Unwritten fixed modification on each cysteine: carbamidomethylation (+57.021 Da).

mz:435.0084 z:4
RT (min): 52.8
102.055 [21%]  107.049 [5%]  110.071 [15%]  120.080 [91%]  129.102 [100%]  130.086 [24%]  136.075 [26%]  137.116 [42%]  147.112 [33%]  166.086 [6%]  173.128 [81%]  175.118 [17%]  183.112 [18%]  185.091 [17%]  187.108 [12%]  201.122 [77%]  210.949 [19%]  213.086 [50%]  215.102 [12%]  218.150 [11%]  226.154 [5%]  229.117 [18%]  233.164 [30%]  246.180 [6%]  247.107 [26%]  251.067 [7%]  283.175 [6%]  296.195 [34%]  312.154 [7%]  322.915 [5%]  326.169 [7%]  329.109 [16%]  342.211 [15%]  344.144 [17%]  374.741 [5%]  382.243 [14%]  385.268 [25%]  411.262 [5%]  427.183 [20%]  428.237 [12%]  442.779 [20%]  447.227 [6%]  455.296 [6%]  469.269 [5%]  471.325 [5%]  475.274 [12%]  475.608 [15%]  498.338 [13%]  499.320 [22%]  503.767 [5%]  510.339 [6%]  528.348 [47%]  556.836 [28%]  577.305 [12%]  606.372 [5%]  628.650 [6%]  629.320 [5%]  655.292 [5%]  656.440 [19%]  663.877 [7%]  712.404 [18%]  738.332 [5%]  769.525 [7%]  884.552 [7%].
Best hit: ISIPDVDLDLKGPKVK - confident, 99%
Monoisotopic mass: 1736.0084 Da
Precursor mass error: -2.2 ppm
Intensity explained: 65%
Organism: Homo sapiens
Observed mass: 1736.004 Da
Fragment ions: 129.102 y1-H2O, 130.086 y1-NH3, 147.112 y1, 173.128 a2, 183.112 b2-H2O, 185.091 int(PD-CO), 187.108 int(DV-CO), 201.122 b2, 213.086 int(PD), 215.102 int(DV), 226.154 int(PK), 229.117 int(DL), 246.180 y2, 283.175 int(KGP), 296.195 b3-H2O, 312.154 int(PDV), 326.169 int(IPD), 344.144 int(DLD), 382.243 int(GPKV), 385.268 y7(2+), 411.262 b4, 427.183 int(PDVD), 442.779 y8(2+), 471.325 y4, 475.274 y13(3+), 475.608 y13(3+) isotope, 499.320 y9(2+), 528.348 y5, 556.836 y10(2+), 606.372 y11(2+), 655.292 int(PDVDLD), 656.440 y6, 663.877 y12(2+), 712.404 y13(2+), 769.525 y7, 884.552 y8

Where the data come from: The analysed material came from Homo sapiens. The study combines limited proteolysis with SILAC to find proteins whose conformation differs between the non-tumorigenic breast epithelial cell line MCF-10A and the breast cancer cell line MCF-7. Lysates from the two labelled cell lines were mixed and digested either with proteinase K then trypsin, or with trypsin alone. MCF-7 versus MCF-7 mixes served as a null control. The sample: material: cell lysate; method: SILAC, Q Exactive; silac pair: MCF-10A vs MCF-7. The sample was digested using trypsin. The technique used to fragment the peptides was HCD.